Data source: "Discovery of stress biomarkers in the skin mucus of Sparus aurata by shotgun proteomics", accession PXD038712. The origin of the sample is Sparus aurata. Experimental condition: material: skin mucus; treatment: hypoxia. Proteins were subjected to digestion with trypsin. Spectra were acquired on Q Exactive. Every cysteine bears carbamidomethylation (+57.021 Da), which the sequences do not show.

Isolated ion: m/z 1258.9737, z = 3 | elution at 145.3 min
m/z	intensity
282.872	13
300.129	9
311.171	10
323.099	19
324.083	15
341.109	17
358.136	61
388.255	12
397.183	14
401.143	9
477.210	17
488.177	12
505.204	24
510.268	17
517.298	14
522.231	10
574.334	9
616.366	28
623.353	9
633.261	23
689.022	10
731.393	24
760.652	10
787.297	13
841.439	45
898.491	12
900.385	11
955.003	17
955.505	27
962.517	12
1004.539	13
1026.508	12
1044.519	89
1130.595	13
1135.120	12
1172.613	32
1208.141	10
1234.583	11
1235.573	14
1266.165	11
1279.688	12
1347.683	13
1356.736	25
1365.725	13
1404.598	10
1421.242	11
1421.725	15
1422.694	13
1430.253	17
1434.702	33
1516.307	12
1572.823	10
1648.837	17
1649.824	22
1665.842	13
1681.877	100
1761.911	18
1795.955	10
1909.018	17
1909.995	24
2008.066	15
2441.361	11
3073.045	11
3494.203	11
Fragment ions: 1681.877 -> y15 | 1044.519 -> y9 | 358.136 -> b3 | 841.439 -> y15²⁺ | 1172.613 -> y10 | 616.366 -> y5 | 955.505 -> y17²⁺ 13C | 1356.736 -> y12 | 505.204 -> b4 | 731.393 -> y6 | 633.261 -> b5 | 510.268 -> int. PNNAI | 955.003 -> y17²⁺ | 341.109 -> b3-NH3 | 477.210 -> a4 | 2008.066 -> y18 | 397.183 -> int. PNNA | 517.298 -> y4 | 787.297 -> b7-NH3 | 1004.539 -> y18²⁺ | 1365.725 -> y24²⁺ | 1026.508 -> y9-H2O | 388.255 -> y3 | 488.177 -> b4-NH3 | 900.385 -> b8-NH3 | 1421.242 -> y25-NH3²⁺ | 1208.141 -> y21²⁺ | 300.129 -> int. QNG
ID: NQDFQNGLQSLDFFLVNLPNNAIKPTDDVEQIK
Confidence in the match: 90%
Modifications: none
Intensity explained: 59%
Species: Sparus aurata
Observed mass: 3773.899 Da